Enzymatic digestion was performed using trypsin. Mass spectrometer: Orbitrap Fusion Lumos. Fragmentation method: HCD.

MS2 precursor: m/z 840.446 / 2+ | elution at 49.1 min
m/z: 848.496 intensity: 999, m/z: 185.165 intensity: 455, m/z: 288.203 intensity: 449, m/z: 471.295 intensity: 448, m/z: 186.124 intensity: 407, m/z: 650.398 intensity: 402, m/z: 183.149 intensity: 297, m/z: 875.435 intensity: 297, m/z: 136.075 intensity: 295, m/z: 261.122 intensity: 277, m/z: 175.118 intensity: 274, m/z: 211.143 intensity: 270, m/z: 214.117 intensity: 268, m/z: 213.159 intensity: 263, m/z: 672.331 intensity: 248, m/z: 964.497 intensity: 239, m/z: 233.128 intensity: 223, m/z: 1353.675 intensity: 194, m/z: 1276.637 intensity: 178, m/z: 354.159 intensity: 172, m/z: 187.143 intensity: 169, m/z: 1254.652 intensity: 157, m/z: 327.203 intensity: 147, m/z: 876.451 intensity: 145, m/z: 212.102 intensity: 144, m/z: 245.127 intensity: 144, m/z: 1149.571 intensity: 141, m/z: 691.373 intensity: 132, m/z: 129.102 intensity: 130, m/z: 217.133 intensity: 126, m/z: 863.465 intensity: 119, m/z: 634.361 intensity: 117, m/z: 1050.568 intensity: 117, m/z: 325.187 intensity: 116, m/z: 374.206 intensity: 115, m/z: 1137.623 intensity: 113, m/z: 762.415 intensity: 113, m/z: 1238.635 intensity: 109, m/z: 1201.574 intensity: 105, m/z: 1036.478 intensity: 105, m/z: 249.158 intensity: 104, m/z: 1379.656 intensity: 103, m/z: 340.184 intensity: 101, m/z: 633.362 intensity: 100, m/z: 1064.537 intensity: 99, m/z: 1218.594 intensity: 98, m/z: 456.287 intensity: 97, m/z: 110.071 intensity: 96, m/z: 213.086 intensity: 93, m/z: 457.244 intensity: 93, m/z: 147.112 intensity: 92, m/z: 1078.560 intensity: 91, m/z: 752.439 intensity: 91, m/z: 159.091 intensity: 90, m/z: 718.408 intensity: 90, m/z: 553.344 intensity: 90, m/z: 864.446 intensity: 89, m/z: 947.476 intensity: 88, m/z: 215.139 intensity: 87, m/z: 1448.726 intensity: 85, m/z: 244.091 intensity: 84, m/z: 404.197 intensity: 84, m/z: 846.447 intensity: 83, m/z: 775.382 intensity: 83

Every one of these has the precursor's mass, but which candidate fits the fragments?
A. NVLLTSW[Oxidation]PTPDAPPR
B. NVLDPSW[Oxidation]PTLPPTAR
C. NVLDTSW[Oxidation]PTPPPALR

NVLDTSW[Oxidation]PTPPPALR, option C. The b and y ion matches total 4 for A, 5 for B and 12 for C.

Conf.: good, 90%
Annotation:
| m/z | ion |
|---|---|
| 175.118 | y1 |
| 288.203 | y2 |
| 456.287 | y4 |
| 553.344 | y5 |
| 650.398 | y6 |
| 848.496 | y8 |
| 1050.568 | y9 |
| 1137.623 | y10 |
| 1238.635 | y11 |
| 1353.675 | y12 |
| 214.117 | b2 |
| 327.203 | b3 |
| 633.362 | y6-NH3 |
| 1448.726 | y13-H2O |
| 186.124 | a2 |
| 159.091 | Imm-W |